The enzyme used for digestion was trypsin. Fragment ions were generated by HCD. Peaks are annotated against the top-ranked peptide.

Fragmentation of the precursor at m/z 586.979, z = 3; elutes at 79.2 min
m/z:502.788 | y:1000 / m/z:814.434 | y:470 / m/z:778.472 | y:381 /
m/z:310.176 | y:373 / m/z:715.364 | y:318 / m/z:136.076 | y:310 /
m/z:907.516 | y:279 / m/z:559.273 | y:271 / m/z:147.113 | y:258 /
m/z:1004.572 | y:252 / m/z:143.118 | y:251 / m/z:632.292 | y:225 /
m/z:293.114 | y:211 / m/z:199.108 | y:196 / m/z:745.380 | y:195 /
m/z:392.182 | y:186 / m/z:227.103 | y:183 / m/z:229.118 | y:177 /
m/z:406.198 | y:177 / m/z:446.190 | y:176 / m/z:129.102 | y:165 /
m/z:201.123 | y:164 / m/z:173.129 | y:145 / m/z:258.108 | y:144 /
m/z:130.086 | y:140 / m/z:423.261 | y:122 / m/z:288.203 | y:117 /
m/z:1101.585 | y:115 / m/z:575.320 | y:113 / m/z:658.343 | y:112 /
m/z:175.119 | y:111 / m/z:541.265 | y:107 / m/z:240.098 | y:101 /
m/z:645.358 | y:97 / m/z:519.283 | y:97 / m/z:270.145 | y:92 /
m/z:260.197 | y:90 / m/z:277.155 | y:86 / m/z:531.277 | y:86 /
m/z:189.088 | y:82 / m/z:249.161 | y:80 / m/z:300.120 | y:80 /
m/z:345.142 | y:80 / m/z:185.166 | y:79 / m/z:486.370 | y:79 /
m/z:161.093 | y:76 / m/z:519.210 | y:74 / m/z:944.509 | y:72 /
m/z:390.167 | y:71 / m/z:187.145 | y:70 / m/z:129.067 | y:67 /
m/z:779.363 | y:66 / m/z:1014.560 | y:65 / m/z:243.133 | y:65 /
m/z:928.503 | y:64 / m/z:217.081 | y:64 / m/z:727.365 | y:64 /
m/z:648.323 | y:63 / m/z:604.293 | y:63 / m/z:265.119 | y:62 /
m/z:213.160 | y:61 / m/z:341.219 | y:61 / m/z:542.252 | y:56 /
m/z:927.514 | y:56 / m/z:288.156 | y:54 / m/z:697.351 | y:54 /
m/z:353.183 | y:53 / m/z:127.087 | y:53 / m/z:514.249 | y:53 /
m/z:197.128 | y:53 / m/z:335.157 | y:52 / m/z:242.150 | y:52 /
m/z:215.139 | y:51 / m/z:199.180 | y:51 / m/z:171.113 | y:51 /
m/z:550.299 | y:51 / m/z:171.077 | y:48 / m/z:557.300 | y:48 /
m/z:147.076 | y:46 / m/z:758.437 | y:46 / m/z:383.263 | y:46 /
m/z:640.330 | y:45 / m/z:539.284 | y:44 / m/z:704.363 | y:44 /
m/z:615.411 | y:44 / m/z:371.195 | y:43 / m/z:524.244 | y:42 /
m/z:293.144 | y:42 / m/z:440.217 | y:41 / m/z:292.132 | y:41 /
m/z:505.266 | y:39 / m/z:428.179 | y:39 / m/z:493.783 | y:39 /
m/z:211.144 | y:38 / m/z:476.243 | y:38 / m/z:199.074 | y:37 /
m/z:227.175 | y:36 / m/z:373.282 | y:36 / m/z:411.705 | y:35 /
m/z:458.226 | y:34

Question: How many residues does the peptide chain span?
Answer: Length: 15 residues.

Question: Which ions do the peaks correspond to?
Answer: 147.11 y1 +K, 310.18 y2 +Y, 423.26 y3 +I, 715.36 y5 +EY, 814.43 y6 +V, 927.51 y7 +L, 1014.56 y8 +S, 1101.59 y9 +S, 189.09 b2 +TS, 446.19 b4 +EQ, 559.27 b5 +L, 658.34 b6 +V, 745.38 b7 +S, 129.10 y1-18, 130.09 y1-17, 147.08 y2-17(2+), 697.35 y5-18, 171.08 b2-18, 300.12 b3-18, 428.18 b4-18, 541.27 b5-18, 542.25 b5-17, 640.33 b6-18, 727.37 b7-18, 161.09 a2, 531.28 a5, 270.15 int SSL-18, 288.16 int SSL, 341.22 int QLV, 345.14 int SEQ, 353.18 int EQL-18, 371.20 int EQL, 392.18 int VEY, 406.20 int EYI, 440.22 int YIY, 458.23 int SEQL, 505.27 int LVEY, 136.08 immonium Y

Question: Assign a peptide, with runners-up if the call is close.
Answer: TSEQLVSSLVEYIYK (prob. 0.99)

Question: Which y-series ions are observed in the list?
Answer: y1, y2, y3, y5, y6, y7, y8 and y9.